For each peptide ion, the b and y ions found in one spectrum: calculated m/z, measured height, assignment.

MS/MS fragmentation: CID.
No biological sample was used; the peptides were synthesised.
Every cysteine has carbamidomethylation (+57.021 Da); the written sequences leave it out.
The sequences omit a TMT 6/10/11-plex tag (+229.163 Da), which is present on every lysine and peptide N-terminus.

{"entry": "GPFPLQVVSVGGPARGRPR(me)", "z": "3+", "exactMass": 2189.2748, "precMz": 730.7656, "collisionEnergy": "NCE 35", "peaks": [[250.159,1,"y4++"],[286.187,9,"y2+"],[287.192,21,"b1+"],[328.209,2,"y5++"],[363.728,1,"y6++"],[384.244,3,"b2+"],[412.254,3,"y7++"],[440.765,3,"y8++"],[442.288,6,"y3+"],[469.276,7,"y9++"],[499.310,51,"y4+"],[518.810,6,"y10++"],[531.313,70,"b3+"],[562.326,6,"y11++"],[611.860,12,"y12++"],[628.366,4,"b4+"],[655.411,9,"y5+"],[661.394,8,"y13++"],[725.423,81,"y14++"],[726.448,4,"y6+"],[741.450,19,"b5+"],[781.966,10,"y15++"],[823.501,7,"y7+"],[830.492,21,"y16++"],[846.493,45,"b15++"],[869.508,52,"b6+"],[875.004,17,"b16++"],[880.522,6,"y8+"],[904.026,23,"y17++"],[937.544,10,"y9+"],[952.552,100,"y18++"],[953.055,20,"b17++"],[968.577,21,"b7+"],[1001.581,65,"b18++"],[1036.612,3,"y10+"],[1067.645,11,"b8+"],[1123.644,2,"y11+"],[1154.677,7,"b9+"],[1222.713,1,"y12+"],[1253.745,4,"b10+"],[1310.767,7,"b11+"],[1367.788,5,"b12+"],[1535.878,2,"b14+"]]}

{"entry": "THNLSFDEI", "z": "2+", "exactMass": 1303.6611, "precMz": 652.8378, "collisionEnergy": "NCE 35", "peaks": [[331.218,1,"b1+"],[348.206,8,"b4++"],[376.171,2,"y3+"],[391.722,11,"b5++"],[465.256,3,"b6++"],[468.277,7,"b2+"],[523.240,82,"y4+"],[582.320,7,"b3+"],[587.291,100,"b8++"],[610.272,9,"y5+"],[695.404,24,"b4+"],[723.356,2,"y6+"],[782.436,15,"b5+"],[837.399,2,"y7+"],[929.504,10,"b6+"],[1044.531,7,"b7+"]]}

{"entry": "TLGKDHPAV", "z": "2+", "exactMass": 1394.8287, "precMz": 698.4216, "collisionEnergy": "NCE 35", "peaks": [[286.176,7,"y3+"],[331.218,3,"b1+"],[423.235,12,"y4+"],[429.794,2,"b4++"],[444.302,3,"b2+"],[487.308,89,"b5++"],[501.323,1,"b3+"],[533.316,6,"y8++"],[555.837,100,"b6++"],[604.364,11,"b7++"],[639.882,40,"b8++"],[858.581,3,"b4+"],[895.520,1,"y6+"],[952.541,8,"y7+"],[973.608,73,"b5+"],[1065.625,4,"y8+"],[1110.667,15,"b6+"]]}

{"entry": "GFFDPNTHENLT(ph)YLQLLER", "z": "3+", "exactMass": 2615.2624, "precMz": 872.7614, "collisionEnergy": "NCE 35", "peaks": [[287.192,1,"b1+"],[304.162,1,"y2+"],[417.246,3,"y3+"],[434.260,2,"b2+"],[530.330,7,"y4+"],[558.278,2,"y8++"],[573.282,8,"b8++"],[581.328,2,"b3+"],[614.820,1,"y9++"],[637.804,12,"b9++"],[658.388,8,"y5+"],[671.842,2,"y10++"],[694.825,23,"b10++"],[696.355,100,"b4+"],[736.363,1,"y11++"],[751.367,20,"b11++"],[771.472,11,"y6+"],[793.408,40,"b5+"],[804.893,7,"y12++"],[855.417,11,"y13++"],[907.451,5,"b6+"],[912.438,80,"y14++"],[923.406,2,"b13++"],[934.536,19,"y7+"],[960.964,48,"y15++"],[979.948,5,"b14++"],[1008.499,6,"b7+"],[1018.478,6,"y16++"],[1043.977,3,"b15++"],[1092.012,1,"y17++"],[1100.519,5,"b16++"],[1115.550,3,"y8+"],[1145.558,2,"b8+"],[1157.061,1,"b17++"],[1165.546,2,"y18++"],[1221.583,3,"b18++"],[1228.634,2,"y9+"],[1342.677,4,"y10+"],[1471.719,1,"y11+"]]}

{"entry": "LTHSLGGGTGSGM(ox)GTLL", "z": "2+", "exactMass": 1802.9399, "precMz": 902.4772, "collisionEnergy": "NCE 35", "peaks": [[343.254,9,"b1+"],[346.234,2,"y3+"],[444.302,7,"b2+"],[476.774,2,"b8++"],[527.298,2,"b9++"],[581.361,22,"b3+"],[599.325,9,"b11++"],[607.312,4,"y6+"],[627.836,16,"b12++"],[668.393,22,"b4+"],[680.830,2,"y15++"],[694.344,4,"y7+"],[701.353,49,"b13++"],[729.864,36,"b14++"],[731.354,7,"y16++"],[751.365,13,"y8+"],[780.388,100,"b15++"],[781.477,49,"b5+"],[836.930,100,"b16++"],[838.498,31,"b6+"],[852.413,42,"y9+"],[895.520,2,"b7+"],[952.541,13,"b8+"],[966.456,4,"y11+"],[1023.478,18,"y12+"],[1053.589,18,"b9+"],[1110.610,16,"b10+"],[1136.562,7,"y13+"],[1197.642,18,"b11+"],[1223.594,7,"y14+"],[1254.664,7,"b12+"],[1360.653,2,"y15+"],[1401.699,4,"b13+"],[1458.721,11,"b14+"],[1461.700,4,"y16+"]]}

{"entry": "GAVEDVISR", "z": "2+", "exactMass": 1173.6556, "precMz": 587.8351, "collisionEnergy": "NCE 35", "peaks": [[175.119,3,"y1+"],[262.151,3,"y2+"],[287.192,4,"b1+"],[358.229,10,"b2+"],[359.690,1,"y6++"],[375.235,2,"y3+"],[457.297,14,"b3+"],[474.303,96,"y4+"],[701.367,100,"b5+"],[718.373,4,"y6+"],[800.435,23,"b6+"],[817.441,5,"y7+"],[888.479,4,"y8+"],[913.519,18,"b7+"],[1000.551,9,"b8+"]]}

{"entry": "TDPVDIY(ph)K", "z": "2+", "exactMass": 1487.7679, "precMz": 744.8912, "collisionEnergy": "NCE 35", "peaks": [[331.218,6,"b1+"],[376.276,4,"y1+"],[446.245,99,"b2+"],[619.305,8,"y2+"],[642.366,8,"b4+"],[732.389,29,"y3+"],[757.393,26,"b5+"],[847.416,12,"y4+"],[870.477,4,"b6+"],[946.485,4,"y5+"],[1043.538,100,"y6+"],[1113.507,2,"b7+"],[1158.565,3,"y7+"]]}